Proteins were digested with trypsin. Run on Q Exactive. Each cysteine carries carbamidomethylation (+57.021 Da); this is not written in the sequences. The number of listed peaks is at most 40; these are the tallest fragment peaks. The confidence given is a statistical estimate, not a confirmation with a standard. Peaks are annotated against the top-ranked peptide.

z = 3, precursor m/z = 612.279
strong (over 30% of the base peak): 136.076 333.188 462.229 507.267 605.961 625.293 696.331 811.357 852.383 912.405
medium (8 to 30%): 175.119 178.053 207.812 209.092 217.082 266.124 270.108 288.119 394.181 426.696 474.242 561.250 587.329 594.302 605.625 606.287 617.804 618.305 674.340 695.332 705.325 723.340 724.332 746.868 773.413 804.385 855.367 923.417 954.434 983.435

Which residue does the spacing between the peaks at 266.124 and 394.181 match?
A difference of 128.057 is observed; it matches glutamine (Q), residue mass 128.059.

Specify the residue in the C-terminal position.
Arginine, written R.

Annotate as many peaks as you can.
  625.293 y5
  696.331 y6
  811.357 y7
  462.229 y4
  912.405 y8
  333.188 y3
  852.383 b8
  136.076 imm(Y)
  507.267 b5
  217.082 int. SE
  175.119 y1
  923.417 b9
  723.340 b7
  394.181 b4
  266.124 b3
  594.302 b6
  983.435 y9
  426.696 b8^2
  270.108 int. ATD-H2O
  705.325 b7-H2O
  561.250 b11-H2O^2
  288.119 int. ATD

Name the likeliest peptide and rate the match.
GAHQLSEEATDAYESAR
Chance of being right: 99%

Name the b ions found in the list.
b3, b4, b5, b6, b7, b8 and b9.

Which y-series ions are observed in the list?
y1, y3, y4, y5, y6, y7, y8 and y9.

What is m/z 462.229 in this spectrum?
It is y4 at m/z 462.229: the last 4 residues (ESAR), charge 1+.